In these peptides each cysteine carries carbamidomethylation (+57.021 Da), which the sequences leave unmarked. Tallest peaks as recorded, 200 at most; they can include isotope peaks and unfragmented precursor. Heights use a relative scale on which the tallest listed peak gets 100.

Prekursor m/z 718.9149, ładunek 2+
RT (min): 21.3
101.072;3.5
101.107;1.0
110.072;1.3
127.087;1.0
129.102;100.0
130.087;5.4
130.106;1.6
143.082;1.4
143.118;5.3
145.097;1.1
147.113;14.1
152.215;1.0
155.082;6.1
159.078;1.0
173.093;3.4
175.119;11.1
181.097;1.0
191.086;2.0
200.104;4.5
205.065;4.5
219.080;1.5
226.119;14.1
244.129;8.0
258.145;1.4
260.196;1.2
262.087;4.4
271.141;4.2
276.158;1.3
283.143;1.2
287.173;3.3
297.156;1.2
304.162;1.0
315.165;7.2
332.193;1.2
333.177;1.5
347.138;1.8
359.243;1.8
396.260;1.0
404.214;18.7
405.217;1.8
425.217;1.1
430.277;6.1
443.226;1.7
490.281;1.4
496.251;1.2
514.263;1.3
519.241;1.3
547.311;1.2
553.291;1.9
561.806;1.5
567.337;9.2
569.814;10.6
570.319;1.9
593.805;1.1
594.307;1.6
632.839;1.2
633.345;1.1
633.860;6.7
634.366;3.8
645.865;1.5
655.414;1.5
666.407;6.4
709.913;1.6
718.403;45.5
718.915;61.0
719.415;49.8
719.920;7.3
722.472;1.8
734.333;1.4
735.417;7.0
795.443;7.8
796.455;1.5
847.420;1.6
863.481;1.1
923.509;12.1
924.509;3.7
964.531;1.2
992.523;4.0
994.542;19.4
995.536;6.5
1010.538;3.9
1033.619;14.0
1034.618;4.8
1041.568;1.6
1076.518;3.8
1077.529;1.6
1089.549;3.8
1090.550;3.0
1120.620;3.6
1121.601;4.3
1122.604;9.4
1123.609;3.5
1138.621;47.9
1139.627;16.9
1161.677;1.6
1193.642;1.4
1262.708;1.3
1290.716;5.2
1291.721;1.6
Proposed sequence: GLKPGLRPVDAGEK
Probability: 99%
Modifications: none | Calculated mass: 1435.8147 Da | Backbone bonds with an ion: 9 of 13 | Protein match: Phosphatidylserine decarboxylase proenzyme (psd, Q1D614) | Protein positions: 70-83 | Neutral mass: 1435.815 Da
Peak assignments:
imm(K): 101.107
y(1)-H2O: 129.102
y(1)-NH3: 130.087
y(1)-H2O M+1: 130.106
a(2): 143.118
y(1): 147.113
y(2)-H2O: 258.145
y(2): 276.158
y(3)-H2O: 315.165
y(3): 333.177
b(4): 396.260
y(4): 404.214
y(4) M+1: 405.217
y(5): 519.241
y(11)++: 569.814
y(11)++ M+1: 570.319
y(12)++: 633.860
y(12)++ M+1: 634.366
b(13)++: 645.865
prec-H2O++: 709.913
prec++: 718.915
prec++ M+1: 719.415
prec++ M+2: 719.920
b(7): 722.472
b(10): 1033.619
b(10) M+1: 1034.618
y(10): 1041.568
y(11)-H2O: 1120.620
y(11)-NH3: 1121.601
y(11): 1138.621
y(11) M+1: 1139.627
b(12): 1161.677
b(13): 1290.716
b(13) M+1: 1291.721

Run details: Sample organism: Myxococcus xanthus DK 1622. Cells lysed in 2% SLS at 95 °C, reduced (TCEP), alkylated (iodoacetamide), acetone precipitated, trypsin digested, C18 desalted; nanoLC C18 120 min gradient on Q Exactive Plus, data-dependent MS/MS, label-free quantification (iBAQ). Experimental condition: strain: DK1622 derivative. Digestion of the proteins employed trypsin.